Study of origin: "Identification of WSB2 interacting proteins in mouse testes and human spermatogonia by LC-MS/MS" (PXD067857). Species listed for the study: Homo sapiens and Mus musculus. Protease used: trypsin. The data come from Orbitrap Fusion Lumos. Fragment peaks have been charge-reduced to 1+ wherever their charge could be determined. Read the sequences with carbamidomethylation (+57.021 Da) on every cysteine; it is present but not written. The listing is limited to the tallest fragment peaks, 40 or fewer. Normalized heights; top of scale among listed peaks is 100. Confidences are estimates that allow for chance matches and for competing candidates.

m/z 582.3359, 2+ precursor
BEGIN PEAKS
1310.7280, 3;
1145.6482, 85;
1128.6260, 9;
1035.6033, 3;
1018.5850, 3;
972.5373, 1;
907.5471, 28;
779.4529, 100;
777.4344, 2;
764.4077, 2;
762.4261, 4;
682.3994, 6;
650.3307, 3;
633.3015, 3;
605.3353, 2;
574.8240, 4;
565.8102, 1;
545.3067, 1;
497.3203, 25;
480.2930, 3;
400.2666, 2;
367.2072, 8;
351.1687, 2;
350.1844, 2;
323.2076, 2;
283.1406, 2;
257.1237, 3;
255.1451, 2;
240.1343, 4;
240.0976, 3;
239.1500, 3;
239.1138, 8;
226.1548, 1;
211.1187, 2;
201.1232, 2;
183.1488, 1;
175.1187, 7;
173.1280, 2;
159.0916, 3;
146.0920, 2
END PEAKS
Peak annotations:
175.1187  y1
400.2666  y3
497.3203  y4
682.3994  y6
779.4529  y7
907.5471  y8
1035.6033  y9
257.1237  b2
764.4077  b7
480.2930  y4-NH3
762.4261  y7-NH3
1018.5850  y9-NH3
239.1138  b2-H2O
240.0976  b2-NH3
367.2072  b3-H2O
650.3307  b6-NH3
226.1548  internal KP
283.1406  internal PGQ
323.2076  internal PPK
Sequences that fit:
#1 QQKPGQPPKR [99%]
Matched intensity: 61%
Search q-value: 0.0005
Specificity: one end was not made by the enzyme